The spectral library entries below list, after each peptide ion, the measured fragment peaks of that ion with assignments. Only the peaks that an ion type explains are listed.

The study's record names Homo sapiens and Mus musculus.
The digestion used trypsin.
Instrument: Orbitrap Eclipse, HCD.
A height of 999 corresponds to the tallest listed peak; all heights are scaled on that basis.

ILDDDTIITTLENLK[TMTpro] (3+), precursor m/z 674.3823
(199.180,298) <a2>
(227.175,133) <b2>
(305.214,139) <whole tag>
(310.212,32) <internal-TII-H2O>
(312.155,65) <internal-DTI-H2O>
(314.098,74) <internal-DDT-H2O>
(328.223,31) <internal-TII>
(330.166,34) <internal-DTI>
(332.109,66) <internal-DDT>
(342.202,39) <b3>
(344.145,38) <internal-LDD>
(346.088,43) <internal-DDD>
(357.177,36) <internal-LEN>
(443.250,33) <internal-DTII>
(445.193,53) <internal-DDTI>
(447.136,167) <internal-DDDT>
(451.320,999) <y1>
(457.229,33) <b4>
(459.172,82) <internal-LDDD>
(564.404,232) <y2>
(572.256,35) <b5>
(655.293,200) <b6-H2O>
(661.420,82) <y3-NH3>
(678.446,208) <y3>
(758.391,33) <a7>
(768.376,104) <b7-H2O>
(786.386,113) <b7>
(789.477,49) <y4-H2O>
(790.463,102) <y4-NH3>
(807.488,126) <y4>
(899.470,26) <b8>
(903.545,20) <y5-NH3>
(920.572,38) <y5>
Confidence in the match: very high, 99%

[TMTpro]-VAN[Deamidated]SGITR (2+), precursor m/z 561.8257
(158.092,52) <y1-NH3>
(175.119,160) <y1>
(215.139,12) <internal-IT>
(242.077,21) <internal-N[Deamidated]SG-H2O>
(258.145,22) <internal-SGI>
(259.140,114) <y2-NH3>
(260.087,15) <internal-N[Deamidated]SG>
(276.166,45) <y2>
(305.214,58) <whole tag>
(359.193,20) <internal-SGIT>
(372.223,18) <y3-NH3>
(376.288,48) <a1>
(404.283,83) <b1>
(429.245,13) <y4-NH3>
(446.272,29) <y4>
(475.319,55) <b2>
(515.293,44) <y5-H2O>
(516.277,43) <y5-NH3>
(533.304,999) <y5>
(590.347,104) <b3>
(630.320,56) <y6-H2O>
(631.304,40) <y6-NH3>
(648.330,151) <y6>
(677.377,26) <b4>
(702.341,27) <y7-NH3>
(716.389,10) <b5-H2O>
(719.367,59) <y7>
(734.400,126) <b5>
(819.491,24) <a6>
(847.484,42) <b6>
Confidence in the match: very high, 99%